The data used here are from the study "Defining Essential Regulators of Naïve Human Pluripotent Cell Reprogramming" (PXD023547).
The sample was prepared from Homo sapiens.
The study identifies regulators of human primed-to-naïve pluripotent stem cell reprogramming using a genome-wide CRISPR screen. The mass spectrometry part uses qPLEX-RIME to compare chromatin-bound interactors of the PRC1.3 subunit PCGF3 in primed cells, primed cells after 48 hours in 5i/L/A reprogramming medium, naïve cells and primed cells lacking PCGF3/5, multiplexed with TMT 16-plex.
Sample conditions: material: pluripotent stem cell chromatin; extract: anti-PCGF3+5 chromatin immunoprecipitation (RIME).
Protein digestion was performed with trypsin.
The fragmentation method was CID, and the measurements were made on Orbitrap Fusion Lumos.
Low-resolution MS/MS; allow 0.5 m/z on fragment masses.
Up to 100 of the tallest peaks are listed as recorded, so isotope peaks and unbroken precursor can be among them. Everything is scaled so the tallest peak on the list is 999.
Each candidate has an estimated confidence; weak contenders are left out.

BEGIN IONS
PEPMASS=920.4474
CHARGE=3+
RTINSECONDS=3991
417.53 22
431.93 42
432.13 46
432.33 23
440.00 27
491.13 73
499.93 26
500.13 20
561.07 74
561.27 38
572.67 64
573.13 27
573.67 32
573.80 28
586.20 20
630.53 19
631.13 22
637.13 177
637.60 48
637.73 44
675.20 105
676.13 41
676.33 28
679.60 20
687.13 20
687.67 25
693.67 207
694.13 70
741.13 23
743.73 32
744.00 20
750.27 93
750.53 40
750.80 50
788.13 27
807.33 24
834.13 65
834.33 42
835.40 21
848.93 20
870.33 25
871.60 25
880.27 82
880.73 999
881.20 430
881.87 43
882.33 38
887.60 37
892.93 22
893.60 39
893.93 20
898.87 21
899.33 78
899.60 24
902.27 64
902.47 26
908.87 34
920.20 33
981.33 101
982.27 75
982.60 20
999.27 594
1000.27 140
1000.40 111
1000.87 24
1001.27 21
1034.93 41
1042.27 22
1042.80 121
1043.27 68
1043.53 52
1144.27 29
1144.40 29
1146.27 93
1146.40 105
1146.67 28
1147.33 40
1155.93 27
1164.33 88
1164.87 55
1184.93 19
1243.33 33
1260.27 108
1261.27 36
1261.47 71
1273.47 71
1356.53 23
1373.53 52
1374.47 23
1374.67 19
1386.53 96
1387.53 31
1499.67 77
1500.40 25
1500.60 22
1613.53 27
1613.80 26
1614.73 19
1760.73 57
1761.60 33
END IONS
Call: (tmtpro)-DQQSAFYEILNM(ox)PNLNEEQR
Estimated confidence: 0.99
Not ruled out: none
Elemental formula: C112[13C]7H184N30[15N]2O41S | Theoretical neutral mass: 2758.3193 Da | Residues the ladder does not order: D1-A5, N14-L15, E18-R20
Assignments: y3 at 432.13, y8++ at 500.13, y4 at 561.07, b8++ at 637.13, y5 at 675.20, b9++ at 693.67, y12++ at 743.73, b10++ at 750.27, b11++ at 807.33, b5 at 834.33, b5 isotope at 835.40, b12++ at 880.73, y7 at 902.27, b6 at 981.33, y8 at 999.27, y8 isotope at 1000.27, b15++ or y17++ at 1042.80, b7 at 1144.40, y9 at 1146.40, b17++ at 1164.33, y10 at 1260.27, y10 isotope at 1261.27, b8 at 1273.47, y11 at 1373.53, y11 isotope at 1374.47, b9 at 1386.53, b9 isotope at 1387.53, b10 at 1499.67, b11 at 1613.80, b11 isotope at 1614.73, b12 at 1760.73, b12 isotope at 1761.60